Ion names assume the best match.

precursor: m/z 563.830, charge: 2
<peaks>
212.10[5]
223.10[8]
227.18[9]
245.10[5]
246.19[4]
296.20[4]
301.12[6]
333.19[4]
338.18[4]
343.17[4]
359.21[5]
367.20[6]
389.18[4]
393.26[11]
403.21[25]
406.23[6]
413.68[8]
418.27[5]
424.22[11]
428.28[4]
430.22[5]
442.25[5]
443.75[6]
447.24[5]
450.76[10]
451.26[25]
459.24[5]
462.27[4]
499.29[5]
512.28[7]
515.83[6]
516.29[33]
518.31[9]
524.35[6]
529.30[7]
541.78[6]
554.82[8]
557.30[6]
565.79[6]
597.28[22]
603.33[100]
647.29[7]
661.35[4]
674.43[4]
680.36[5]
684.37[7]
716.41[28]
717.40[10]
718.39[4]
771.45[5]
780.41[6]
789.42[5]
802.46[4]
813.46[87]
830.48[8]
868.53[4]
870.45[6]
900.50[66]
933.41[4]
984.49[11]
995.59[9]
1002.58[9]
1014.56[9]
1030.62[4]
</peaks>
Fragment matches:
  227.18 b2
  296.20 b3-H2O
  393.26 b4-H2O
  403.21 y3
  442.25 y8-NH3++
  450.76 y8++
  516.29 y4
  524.35 b5
  554.82 prec-H2O++
  603.33 y5
  716.41 y6
  813.46 y7
  900.50 y8
  995.59 y9-H2O
Rank 1: LLSPISLPMR
Reliability: very likely, 90%
PTMs: none
Elemental formula: C51H91N13O13S
Calculated monoisotopic mass: 1125.6580 Da
Explained intensity: 55%
Bonds covered: 6 of 9
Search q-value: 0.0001
Neutral mass: 1125.645 Da

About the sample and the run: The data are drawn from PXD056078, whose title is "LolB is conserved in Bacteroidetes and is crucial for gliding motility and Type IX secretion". Sample species: Flavobacterium johnsoniae. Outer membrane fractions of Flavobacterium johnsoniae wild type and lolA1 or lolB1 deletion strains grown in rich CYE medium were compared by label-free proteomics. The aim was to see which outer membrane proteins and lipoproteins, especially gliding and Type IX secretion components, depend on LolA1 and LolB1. The sample was digested using trypsin. The spectra were recorded on timsTOF Pro.